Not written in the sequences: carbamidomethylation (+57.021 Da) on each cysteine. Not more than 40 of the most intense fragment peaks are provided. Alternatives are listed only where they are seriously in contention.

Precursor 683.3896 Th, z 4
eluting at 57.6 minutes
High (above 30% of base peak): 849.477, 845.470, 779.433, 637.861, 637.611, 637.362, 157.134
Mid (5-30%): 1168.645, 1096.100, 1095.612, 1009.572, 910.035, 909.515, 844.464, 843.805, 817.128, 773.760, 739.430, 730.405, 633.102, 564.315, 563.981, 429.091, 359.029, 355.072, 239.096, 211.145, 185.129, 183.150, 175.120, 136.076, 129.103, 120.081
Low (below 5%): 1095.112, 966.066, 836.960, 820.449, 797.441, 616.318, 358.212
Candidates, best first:
  AIPLFGNSLKPDSLRFQLETSLKR - 90%
Mods: none
Mass error: +2.4 ppm
Explained intensity: 83%
Source protein: Aldo-keto reductase family 7 member A3 (AKR7A3, O95154)
Protein positions: 78-101
Order taken from the database: A1-I2, G6-N7, P11-D12, S13-K23
Identified fragments: y1 (175.120), y12++ (739.430), y14++ (845.470), y14+++ (563.981), y15++ (909.515), y16++ (966.066), y17++ (1009.572), y19++ (1095.112), y19+++ (730.405), y20++ (1168.645), y20+++ (779.433), y21+++ (817.128), y22+++ (849.477), y22++++ (637.362), b2 (185.129), y6-H2O++ (358.212), y14-NH3++ (836.960), a2 (157.134), int(IP-CO) (183.150), int(IP) (211.145), immonium F (120.081), y14+++ 13C (564.315), y22++++ 13C (637.611), y22++++ 13C2 (637.861), y19++ 13C (1095.612)

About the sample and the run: Sample origin: Homo sapiens. The protein sample was treated with trypsin for digestion. Fragment ions were generated by HCD.